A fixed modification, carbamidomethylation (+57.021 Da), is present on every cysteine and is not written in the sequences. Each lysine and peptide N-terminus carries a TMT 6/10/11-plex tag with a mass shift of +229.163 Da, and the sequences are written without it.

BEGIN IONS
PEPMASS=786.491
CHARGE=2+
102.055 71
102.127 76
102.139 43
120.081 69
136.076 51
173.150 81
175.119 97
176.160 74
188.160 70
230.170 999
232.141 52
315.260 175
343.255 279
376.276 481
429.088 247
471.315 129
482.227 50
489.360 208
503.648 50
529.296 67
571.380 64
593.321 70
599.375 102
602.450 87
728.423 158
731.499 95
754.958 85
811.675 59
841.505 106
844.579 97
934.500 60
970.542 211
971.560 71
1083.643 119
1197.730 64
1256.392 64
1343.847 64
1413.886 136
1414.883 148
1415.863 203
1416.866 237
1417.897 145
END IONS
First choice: LQQEIEILK
Estimated confidence: near certain, 99%
Modifications: only the fixed ones; Monoisotopic mass: 1570.9700 Da; Intensity explained: 58%; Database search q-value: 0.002; From protein: Coiled-coil domain-containing protein 93 (Ccdc93, Q5BJT7); Taxon: Rattus norvegicus
Peak identities: 102.06 immonium E, 230.17 intact tag, 315.26 a1, 343.26 b1, 376.28 y1, 471.32 b2, 489.36 y2, 571.38 a3, 599.38 b3, 602.45 y3, 728.42 b4, 731.50 y4, 841.51 b5, 844.58 y5, 970.54 b6, 1083.64 b7

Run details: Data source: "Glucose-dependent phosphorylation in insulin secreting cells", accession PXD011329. This one is from Rattus norvegicus. Proteins were subjected to digestion with trypsin. Instrument for these spectra: LTQ Orbitrap Elite.